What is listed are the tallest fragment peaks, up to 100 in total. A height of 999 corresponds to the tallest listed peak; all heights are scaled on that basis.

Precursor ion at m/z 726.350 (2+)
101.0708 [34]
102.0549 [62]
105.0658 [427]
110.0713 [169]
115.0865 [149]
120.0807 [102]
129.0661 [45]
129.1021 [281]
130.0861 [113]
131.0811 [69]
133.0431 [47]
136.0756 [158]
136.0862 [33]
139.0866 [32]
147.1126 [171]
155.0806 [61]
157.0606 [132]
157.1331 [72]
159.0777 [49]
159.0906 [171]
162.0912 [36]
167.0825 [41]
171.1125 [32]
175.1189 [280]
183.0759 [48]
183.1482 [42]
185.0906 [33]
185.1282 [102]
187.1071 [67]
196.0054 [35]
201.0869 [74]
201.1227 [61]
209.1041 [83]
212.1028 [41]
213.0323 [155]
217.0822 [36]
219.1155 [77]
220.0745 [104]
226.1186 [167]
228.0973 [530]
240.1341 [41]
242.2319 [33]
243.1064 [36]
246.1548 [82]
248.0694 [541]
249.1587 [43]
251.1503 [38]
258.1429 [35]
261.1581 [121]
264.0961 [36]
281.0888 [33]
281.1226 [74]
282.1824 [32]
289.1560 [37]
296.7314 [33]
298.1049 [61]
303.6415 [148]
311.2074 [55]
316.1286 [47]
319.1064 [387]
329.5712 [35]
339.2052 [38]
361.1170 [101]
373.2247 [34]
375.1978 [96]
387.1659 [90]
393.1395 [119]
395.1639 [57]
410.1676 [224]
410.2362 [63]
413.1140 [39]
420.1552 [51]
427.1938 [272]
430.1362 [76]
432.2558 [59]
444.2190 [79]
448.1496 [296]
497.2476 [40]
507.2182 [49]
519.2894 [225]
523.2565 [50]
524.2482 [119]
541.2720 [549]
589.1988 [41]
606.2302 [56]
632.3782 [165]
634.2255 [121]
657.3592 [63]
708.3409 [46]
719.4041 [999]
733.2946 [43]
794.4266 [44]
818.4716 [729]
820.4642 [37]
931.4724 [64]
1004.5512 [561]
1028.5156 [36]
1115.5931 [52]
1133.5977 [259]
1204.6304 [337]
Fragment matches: 175.12: y1 +R, 246.15: y2 +A, 432.26: y3 +K[+58.0055], 519.29: y4 +S, 632.38: y5 +L, 719.40: y6 +S, 818.47: y7 +V, 1004.55: y8 +W, 1133.60: y9 +E, 1204.63: y10 +A, 248.07: b2 +SC[+57.0215], 319.11: b3 +A, 448.15: b4 +E, 634.23: b5 +W, 733.29: b6 +V, 1115.59: y9-H2O, 430.14: b4-H2O, 220.07: a2, 420.16: a4, 606.23: a5, 183.08: int AE-H2O, 187.11: int VS, 201.09: int AE, 201.12: int SL, 258.14: int K[+58.0055]A, 316.13: int EW, 361.12: int C[+57.0215]AE, 387.17: int AEW, 102.05: imm. E, 133.04: imm. C(cam), 159.09: imm. W
Likeliest peptide: SC[+57.0215]AEWVSLSK[+58.0055]AR
P(correct): 75%
Neutral mass: 1450.685 Da

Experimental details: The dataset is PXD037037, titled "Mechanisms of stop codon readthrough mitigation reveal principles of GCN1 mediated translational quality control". Species listed for the study: Caenorhabditis elegans and Homo sapiens. The digesting enzyme was trypsin. Data were collected with HCD fragmentation on Q Exactive HF.